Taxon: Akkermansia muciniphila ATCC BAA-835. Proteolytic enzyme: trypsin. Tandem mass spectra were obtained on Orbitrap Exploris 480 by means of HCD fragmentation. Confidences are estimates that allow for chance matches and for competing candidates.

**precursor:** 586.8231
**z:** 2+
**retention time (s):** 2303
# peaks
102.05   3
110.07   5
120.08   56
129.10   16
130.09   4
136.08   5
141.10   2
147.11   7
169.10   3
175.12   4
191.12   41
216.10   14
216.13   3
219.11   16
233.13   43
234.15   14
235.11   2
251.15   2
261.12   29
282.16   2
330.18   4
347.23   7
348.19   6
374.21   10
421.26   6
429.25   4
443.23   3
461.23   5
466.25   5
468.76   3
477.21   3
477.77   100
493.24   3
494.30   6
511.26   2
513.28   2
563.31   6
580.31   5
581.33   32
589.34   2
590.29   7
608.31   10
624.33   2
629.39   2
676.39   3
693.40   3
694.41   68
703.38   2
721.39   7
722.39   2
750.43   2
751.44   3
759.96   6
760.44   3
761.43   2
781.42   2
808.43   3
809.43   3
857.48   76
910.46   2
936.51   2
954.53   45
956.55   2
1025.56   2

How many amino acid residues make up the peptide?
Its length is 10 residues.

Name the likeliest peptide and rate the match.
FAPYLSFISK (0.99)

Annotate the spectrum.
120.08  imm(F)
129.10  y1-H2O
130.09  y1-NH3
136.08  imm(Y)
141.10  int. AP-CO
147.11  y1
169.10  int. AP
191.12  a2
216.13  y2-H2O
219.11  b2
233.13  int. PY-CO
234.15  y2
235.11  int. SF
261.12  int. PY
330.18  int. LSF-H2O
347.23  y3
348.19  int. LSF
374.21  int. PYL
429.25  y7 2+
468.76  y8-H2O 2+
477.77  y8 2+
494.30  y4
511.26  int. YLSF
513.28  y9 2+
581.33  y5
608.31  int. PYLSF
694.41  y6
721.39  int. PYLSFI
857.48  y7
936.51  y8-H2O
954.53  y8
1025.56  y9
Further peaks fit a co-eluting peptide: HLGIPAETAAEVLKEFAPPGHR/4 at m/z 585.81, with y1 175.12, b2 251.15, b4 421.26, y4 466.25, y5 563.31, b6 589.34, y8 910.46